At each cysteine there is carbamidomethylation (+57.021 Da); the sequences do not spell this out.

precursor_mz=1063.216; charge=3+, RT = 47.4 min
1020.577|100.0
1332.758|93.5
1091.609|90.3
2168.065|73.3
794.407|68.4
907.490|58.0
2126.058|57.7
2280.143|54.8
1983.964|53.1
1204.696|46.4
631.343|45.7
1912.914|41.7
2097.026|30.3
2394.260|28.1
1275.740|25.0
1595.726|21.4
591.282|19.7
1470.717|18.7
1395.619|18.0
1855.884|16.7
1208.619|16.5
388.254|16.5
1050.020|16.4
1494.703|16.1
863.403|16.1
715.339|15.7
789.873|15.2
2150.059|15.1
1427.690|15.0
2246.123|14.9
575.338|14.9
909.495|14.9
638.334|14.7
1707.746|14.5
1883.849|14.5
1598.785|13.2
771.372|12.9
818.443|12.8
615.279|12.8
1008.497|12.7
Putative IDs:
- NKDQEVNFQEYVTFLGALALIYNEALKG, 90%
PTMs: none | Elemental formula: C146H223N35O45 | Theoretical neutral mass: 3186.6237 Da | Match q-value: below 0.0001 | Source protein: Protein S100-A6 (S100A6, P06703) | Location: 63-90 | Neutral mass: 3186.626 Da
Fragment ions:
y4: 388.25
b5: 615.28
y6: 631.34
y7: 794.41
b14-17(2+): 863.40
y8: 907.49
y9: 1020.58
y10: 1091.61
y11: 1204.70
y12: 1275.74
y13: 1332.76
b11: 1395.62
b25-17(2+): 1427.69
b12: 1494.70
b13: 1595.73
b15: 1855.88
b16: 1912.91
b17: 1983.96
b18: 2097.03
b19-18: 2150.06
b19: 2168.07
b21: 2394.26

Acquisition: Sampled organism(s): Homo sapiens. Protease for the digest: trypsin. Source instrument: maXis.